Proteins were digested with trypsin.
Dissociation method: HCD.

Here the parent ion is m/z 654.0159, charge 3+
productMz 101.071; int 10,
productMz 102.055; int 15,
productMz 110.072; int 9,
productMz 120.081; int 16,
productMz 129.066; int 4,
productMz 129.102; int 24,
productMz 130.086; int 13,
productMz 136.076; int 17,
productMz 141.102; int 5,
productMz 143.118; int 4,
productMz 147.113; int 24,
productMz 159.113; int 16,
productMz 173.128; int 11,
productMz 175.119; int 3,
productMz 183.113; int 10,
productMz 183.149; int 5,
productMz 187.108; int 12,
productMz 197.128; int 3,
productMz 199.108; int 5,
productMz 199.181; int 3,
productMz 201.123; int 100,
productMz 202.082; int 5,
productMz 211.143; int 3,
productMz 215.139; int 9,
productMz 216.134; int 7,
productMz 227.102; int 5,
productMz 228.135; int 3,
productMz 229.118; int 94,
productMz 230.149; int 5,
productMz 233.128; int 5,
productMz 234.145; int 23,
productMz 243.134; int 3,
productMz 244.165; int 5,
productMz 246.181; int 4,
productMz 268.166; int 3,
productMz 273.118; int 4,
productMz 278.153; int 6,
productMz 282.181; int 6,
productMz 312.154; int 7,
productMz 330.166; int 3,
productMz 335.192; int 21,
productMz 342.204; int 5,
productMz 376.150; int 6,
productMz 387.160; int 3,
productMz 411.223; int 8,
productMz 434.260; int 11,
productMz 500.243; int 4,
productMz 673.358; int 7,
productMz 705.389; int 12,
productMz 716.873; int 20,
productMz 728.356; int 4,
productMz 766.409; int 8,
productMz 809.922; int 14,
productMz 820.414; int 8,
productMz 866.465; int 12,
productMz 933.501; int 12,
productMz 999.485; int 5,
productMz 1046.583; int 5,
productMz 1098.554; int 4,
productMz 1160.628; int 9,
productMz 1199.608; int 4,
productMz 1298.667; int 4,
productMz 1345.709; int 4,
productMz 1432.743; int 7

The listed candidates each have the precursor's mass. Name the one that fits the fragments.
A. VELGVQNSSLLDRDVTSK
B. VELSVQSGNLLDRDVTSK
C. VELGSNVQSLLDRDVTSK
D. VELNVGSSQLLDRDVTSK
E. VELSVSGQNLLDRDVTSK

E fits best.

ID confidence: near certain, 99%
Labelled peaks: 147.113: y1, 234.145: y2, 335.192: y3, 434.260: y4, 705.389: y6, 820.414: y7, 933.501: y8, 1046.583: y9, 1160.628: y10, 1345.709: y12, 673.358: y12++, 1432.743: y13, 716.873: y13++, 766.409: y14++, 809.922: y15++, 866.465: y16++, 229.118: b2, 342.204: b3, 129.102: y1-H2O, 130.086: y1-NH3, 216.134: y2-H2O, 411.223: b4-H2O, 201.123: a2, 159.113: SV-CO internal, 187.108: SV internal, 215.139: EL-CO internal, 228.135: NL internal, 243.134: EL internal, 273.118: SGQ internal, 312.154: ELS-H2O internal, 330.166: ELS internal, 387.160: DRD internal, 500.243: LDRD internal, 101.071: Imm-Q, 102.055: Imm-E